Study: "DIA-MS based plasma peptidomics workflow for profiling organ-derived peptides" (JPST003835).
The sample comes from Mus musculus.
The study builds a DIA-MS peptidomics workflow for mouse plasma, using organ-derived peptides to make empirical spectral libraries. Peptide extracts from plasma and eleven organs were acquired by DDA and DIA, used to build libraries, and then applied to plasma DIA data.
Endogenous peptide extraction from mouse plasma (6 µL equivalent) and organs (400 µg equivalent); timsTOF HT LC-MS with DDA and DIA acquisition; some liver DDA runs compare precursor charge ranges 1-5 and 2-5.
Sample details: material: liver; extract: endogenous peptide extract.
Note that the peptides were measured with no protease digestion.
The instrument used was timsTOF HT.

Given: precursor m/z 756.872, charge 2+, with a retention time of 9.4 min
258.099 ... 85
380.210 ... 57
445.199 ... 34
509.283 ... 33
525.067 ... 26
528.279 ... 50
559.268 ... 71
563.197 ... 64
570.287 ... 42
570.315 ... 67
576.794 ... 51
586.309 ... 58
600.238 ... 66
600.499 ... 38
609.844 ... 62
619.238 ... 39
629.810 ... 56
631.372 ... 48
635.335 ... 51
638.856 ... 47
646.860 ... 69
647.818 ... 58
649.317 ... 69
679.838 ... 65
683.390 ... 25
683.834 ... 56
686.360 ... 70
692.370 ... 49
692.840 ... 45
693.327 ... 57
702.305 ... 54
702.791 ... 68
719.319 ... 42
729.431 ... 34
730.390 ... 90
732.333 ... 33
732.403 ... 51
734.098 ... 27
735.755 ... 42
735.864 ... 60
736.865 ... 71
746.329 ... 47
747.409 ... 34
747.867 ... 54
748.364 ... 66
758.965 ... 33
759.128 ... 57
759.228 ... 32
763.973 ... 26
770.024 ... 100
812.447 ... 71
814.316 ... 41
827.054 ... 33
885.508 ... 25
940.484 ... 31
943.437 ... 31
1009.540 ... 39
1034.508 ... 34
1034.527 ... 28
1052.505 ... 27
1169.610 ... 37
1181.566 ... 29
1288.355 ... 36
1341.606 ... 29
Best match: EDVTQEQLGGAKTH (confidence 90%)
Modified residues: none
Formula: C62H101N19O25
Intensity explained: 16%
Bonds covered: 6 of 13
Protein match: Propionyl-CoA carboxylase beta chain, mitochondrial (Pccb, Q99MN9)
Observed mass: 1511.729 Da
Assigned peaks: y6 at 570.315; y7 at 683.390; y9 at 940.484; y11 at 1169.610; b4 at 445.199; b6 at 702.305; b8 at 943.437; y11-NH3++ at 576.794; y13-NH3++ at 683.834; precursor-H2O++ at 747.867; precursor-NH3++ at 748.364